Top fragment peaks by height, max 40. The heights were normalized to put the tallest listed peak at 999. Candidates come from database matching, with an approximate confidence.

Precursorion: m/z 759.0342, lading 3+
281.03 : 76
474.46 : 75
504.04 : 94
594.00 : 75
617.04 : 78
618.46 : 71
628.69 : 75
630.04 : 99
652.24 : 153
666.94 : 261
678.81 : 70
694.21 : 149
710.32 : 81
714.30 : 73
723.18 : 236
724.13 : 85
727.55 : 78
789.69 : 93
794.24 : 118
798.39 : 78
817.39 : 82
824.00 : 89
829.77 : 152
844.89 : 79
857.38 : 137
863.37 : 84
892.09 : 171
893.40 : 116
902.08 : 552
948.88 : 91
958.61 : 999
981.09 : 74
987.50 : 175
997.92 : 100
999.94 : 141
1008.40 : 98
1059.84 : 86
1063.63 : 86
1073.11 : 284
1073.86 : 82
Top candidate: DDGAGGDNEVQRTMLELITQL
Confidence in the match: 90%
Other candidates: none found
Calculated mass: 2274.0798 Da | Explained intensity: 18% | Bonds covered: 4 of 20 | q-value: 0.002 | Protein match: 26S proteasome regulatory subunit 7 homolog (rpt1, O42931)
Assigned peaks: 474.46 y4; 723.18 y12 2+; 902.08 y15 2+; 1008.40 b19 2+; 1063.63 b20-H2O 2+

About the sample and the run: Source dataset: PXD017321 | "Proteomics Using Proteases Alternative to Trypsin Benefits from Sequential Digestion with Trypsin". Sample: Schizosaccharomyces pombe OY26. The study compares proteases alternative to trypsin (elastase, AspN, GluC, chymotrypsin, proteinase K), alone or in sequential digestion with trypsin, for protein identification and sequence coverage in fission yeast whole cell lysates. The runs deposited here are replicate digests of one lysate with AspN or GluC. Sample conditions: strain: oy26; material: whole cell lysate; extract: in-gel digest with AspN. Digestion enzyme: Asp-N. Note that the data were acquired on LTQ Orbitrap Elite with CID fragmentation. Fragment m/z values are accurate only to about 0.5.